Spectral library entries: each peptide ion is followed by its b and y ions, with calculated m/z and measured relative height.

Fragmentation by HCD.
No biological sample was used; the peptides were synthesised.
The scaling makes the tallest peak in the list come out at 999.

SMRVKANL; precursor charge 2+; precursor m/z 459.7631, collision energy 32
(132.102; 330) [y1]
(219.080; 113) [b2]
(246.145; 278) [y2]
(301.676; 82) [b5²⁺]
(317.182; 62) [y3]
(337.194; 463) [b6²⁺]
(375.181; 474) [b3]
(394.216; 463) [b7²⁺]
(445.277; 72) [y4]
(474.249; 484) [b4]
(544.345; 51) [y5]
(602.344; 968) [b5]
(673.381; 999) [b6]
(787.424; 340) [b7]

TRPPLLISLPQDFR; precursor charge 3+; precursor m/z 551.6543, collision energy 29
(175.119; 10) [y1]
(258.156; 20) [b2]
(322.187; 170) [y2]
(331.666; 310) [y5²⁺]
(339.719; 60) [b6²⁺]
(388.208; 20) [y6²⁺]
(396.261; 70) [b7²⁺]
(437.214; 20) [y3]
(439.777; 80) [b8²⁺]
(496.319; 50) [b9²⁺]
(565.273; 30) [y4]
(565.346; 160) [b5]
(662.326; 999) [y5]
(678.430; 440) [b6]
(775.410; 70) [y6]
(791.514; 70) [b7]
(862.442; 270) [y7]
(878.546; 140) [b8]
(975.526; 40) [y8]
(991.630; 80) [b9]

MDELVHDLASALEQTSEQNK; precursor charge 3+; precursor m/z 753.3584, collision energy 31
(131.081; 40) [y2²⁺]
(147.113; 290) [y1]
(247.075; 170) [b2]
(261.156; 490) [y2]
(363.168; 40) [b6²⁺]
(376.117; 160) [b3]
(389.214; 280) [y3]
(417.701; 60) [y7²⁺]
(420.681; 90) [b7²⁺]
(477.223; 90) [b8²⁺]
(489.201; 130) [b4]
(512.742; 100) [b9²⁺]
(518.257; 270) [y4]
(556.258; 190) [b10²⁺]
(588.270; 100) [b5]
(591.777; 90) [b11²⁺]
(605.289; 819) [y5]
(706.337; 999) [y6]
(725.329; 110) [b6]
(827.393; 50) [b15²⁺]
(834.395; 649) [y7]
(840.356; 310) [b7]
(953.440; 360) [b8]
(963.438; 789) [y8]
(1006.500; 60) [y18²⁺]
(1024.477; 589) [b9]
(1076.522; 220) [y9]
(1111.509; 290) [b10]
(1147.559; 110) [y10]
(1182.546; 450) [b11]
(1234.591; 60) [y11]
(1295.630; 210) [b12]
(1424.673; 150) [b13]

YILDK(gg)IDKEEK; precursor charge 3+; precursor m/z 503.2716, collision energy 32
(147.113; 90) [y1]
(276.155; 110) [y2]
(277.155; 120) [b2]
(405.198; 30) [y3]
(502.275; 180) [y7²⁺]
(533.293; 100) [y4]
(559.788; 260) [y8²⁺]
(616.330; 999) [y9²⁺]
(616.830; 549) [b9²⁺]
(648.320; 120) [y5]
(672.872; 220) [y10²⁺]
(761.404; 100) [y6]
(1003.542; 30) [y7]
(1118.569; 50) [y8]

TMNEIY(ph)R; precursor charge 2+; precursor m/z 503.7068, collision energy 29
(175.119; 40) [y1]
(233.095; 140) [b2]
(347.138; 30) [b3]
(387.663; 20) [y5²⁺]
(418.149; 140) [y2]
(453.183; 40) [y6²⁺]
(476.181; 20) [b4]
(531.233; 190) [y3]
(660.275; 100) [y4]
(774.318; 999) [y5]
(905.359; 50) [y6]

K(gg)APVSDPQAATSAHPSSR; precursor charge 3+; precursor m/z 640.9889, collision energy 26
(314.182; 270) [b2]
(421.709; 10) [y8²⁺]
(446.236; 70) [y4]
(457.228; 10) [y9²⁺]
(469.241; 20) [b8²⁺]
(492.746; 10) [y10²⁺]
(504.759; 30) [b9²⁺]
(510.303; 20) [b4]
(540.278; 10) [b10²⁺]
(583.295; 30) [y5]
(605.302; 130) [y12²⁺]
(654.332; 20) [y6]
(662.816; 20) [y13²⁺]
(706.332; 90) [y14²⁺]
(712.362; 40) [b6]
(738.365; 20) [b14²⁺]
(741.364; 30) [y7]
(755.866; 20) [y15²⁺]
(804.392; 999) [y16²⁺]
(839.911; 40) [y17²⁺]
(842.411; 50) [y8]
(913.449; 40) [y9]
(984.486; 30) [y10]
(1209.597; 40) [y12]

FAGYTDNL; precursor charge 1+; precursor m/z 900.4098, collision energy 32
(219.113; 599) [b2]
(246.145; 310) [y2]
(276.134; 999) [b3]
(361.172; 100) [y3]
(439.198; 110) [b4]
(462.219; 120) [y4]
(540.245; 100) [b5]
(655.272; 180) [b6]

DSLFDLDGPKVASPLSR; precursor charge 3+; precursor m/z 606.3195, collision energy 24
(203.066; 80) [b2]
(316.150; 60) [b3]
(463.219; 20) [b4]
(472.288; 10) [y4]
(506.301; 60) [y10²⁺]
(559.320; 20) [y5]
(563.814; 30) [y11²⁺]
(594.301; 10) [b11²⁺]
(620.356; 70) [y12²⁺]
(630.357; 20) [y6]
(677.870; 370) [y13²⁺]
(751.404; 999) [y14²⁺]
(807.946; 250) [y15²⁺]

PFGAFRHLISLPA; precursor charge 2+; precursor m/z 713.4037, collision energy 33
(187.108; 999) [y2]
(245.128; 50) [b2]
(300.192; 70) [y3]
(302.150; 40) [b3]
(373.187; 20) [b4]
(407.211; 100) [b7²⁺]
(463.753; 300) [b8²⁺]
(520.295; 200) [b9²⁺]
(563.811; 310) [b10²⁺]
(620.353; 60) [b11²⁺]
(676.357; 40) [b6]
(813.415; 90) [b7]
(926.500; 70) [b8]
(1039.584; 80) [b9]
(1053.620; 20) [y9]
(1124.657; 10) [y10]
(1126.616; 80) [b10]
(1181.679; 80) [y11]
(1239.700; 280) [b11]

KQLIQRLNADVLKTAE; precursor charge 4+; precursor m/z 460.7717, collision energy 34
(148.060; 612) [y1]
(219.098; 64) [y2]
(257.161; 97) [b2]
(281.166; 81) [y5²⁺]
(320.145; 97) [y3]
(330.700; 32) [y6²⁺]
(370.245; 177) [b3]
(384.248; 64) [b6²⁺]
(440.790; 97) [b7²⁺]
(448.240; 532) [y4]
(483.329; 48) [b4]
(497.811; 451) [b8²⁺]
(533.330; 290) [b9²⁺]
(541.330; 16) [b14³⁺]
(561.324; 516) [y5]
(590.844; 999) [b10²⁺]
(640.378; 145) [b11²⁺]
(696.920; 48) [b12²⁺]
(775.420; 16) [y7]

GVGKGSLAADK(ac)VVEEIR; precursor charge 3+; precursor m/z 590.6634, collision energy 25
(157.097; 20) [b2]
(175.119; 100) [y1]
(288.203; 90) [y2]
(323.182; 70) [y5²⁺]
(335.698; 10) [b8²⁺]
(372.716; 40) [y6²⁺]
(399.235; 10) [b5]
(417.246; 120) [y3]
(457.769; 70) [y7²⁺]
(486.267; 20) [b6]
(513.783; 350) [b11²⁺]
(515.282; 70) [y8²⁺]
(546.288; 410) [y4]
(550.801; 40) [y9²⁺]
(563.317; 190) [b12²⁺]
(599.351; 70) [b7]
(612.851; 40) [b13²⁺]
(645.357; 999) [y5]
(670.388; 150) [b8]
(677.372; 20) [b14²⁺]
(741.425; 120) [b9]
(741.894; 20) [b15²⁺]
(744.425; 470) [y6]
(798.436; 20) [b16²⁺]
(807.446; 50) [y15²⁺]
(856.452; 100) [b10]
(914.531; 60) [y7]
(1026.558; 200) [b11]
(1029.557; 60) [y8]
(1100.595; 20) [y9]
(1125.626; 90) [b12]

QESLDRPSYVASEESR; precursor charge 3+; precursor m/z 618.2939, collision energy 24
(175.119; 20) [y1]
(258.108; 180) [b2]
(262.151; 150) [y2]
(304.138; 70) [y5²⁺]
(339.656; 120) [y6²⁺]
(345.140; 20) [b3]
(389.190; 60) [y7²⁺]
(391.194; 140) [y3]
(470.722; 10) [y8²⁺]
(520.236; 190) [y4]
(538.754; 50) [b9²⁺]
(562.765; 40) [y10²⁺]
(588.288; 60) [b10²⁺]
(607.268; 799) [y5]
(623.807; 30) [b11²⁺]
(640.815; 160) [y11²⁺]
(678.305; 999) [y6]
(698.329; 340) [y12²⁺]
(754.871; 160) [y13²⁺]
(777.374; 160) [y7]
(798.387; 999) [y14²⁺]
(862.908; 140) [y15²⁺]
(940.437; 30) [y8]
(1027.469; 10) [y9]
(1076.501; 10) [b9]
(1124.522; 20) [y10]

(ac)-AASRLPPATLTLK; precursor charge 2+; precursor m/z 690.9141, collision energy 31
(147.113; 999) [y1]
(185.092; 90) [b2]
(260.197; 949) [y2]
(272.124; 50) [b3]
(319.685; 140) [b6²⁺]
(361.245; 779) [y3]
(368.211; 90) [b7²⁺]
(403.730; 100) [b8²⁺]
(420.763; 60) [y8²⁺]
(428.225; 470) [b4]
(454.253; 500) [b9²⁺]
(474.329; 210) [y4]
(510.795; 80) [b10²⁺]
(541.309; 949) [b5]
(561.319; 649) [b11²⁺]
(575.376; 170) [y5]
(598.872; 30) [y11²⁺]
(634.390; 70) [y12²⁺]
(638.362; 180) [b6]
(743.466; 90) [y7]
(806.452; 749) [b8]
(840.519; 599) [y8]
(907.500; 969) [b9]
(953.603; 180) [y9]
(1020.584; 639) [b10]
(1121.631; 849) [b11]
(1234.715; 559) [b12]

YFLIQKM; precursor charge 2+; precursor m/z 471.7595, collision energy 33
(150.058; 90) [y1]
(278.153; 999) [y2]
(311.139; 969) [b2]
(406.212; 519) [y3]
(424.223; 290) [b3]
(519.296; 569) [y4]
(632.380; 939) [y5]
(779.448; 290) [y6]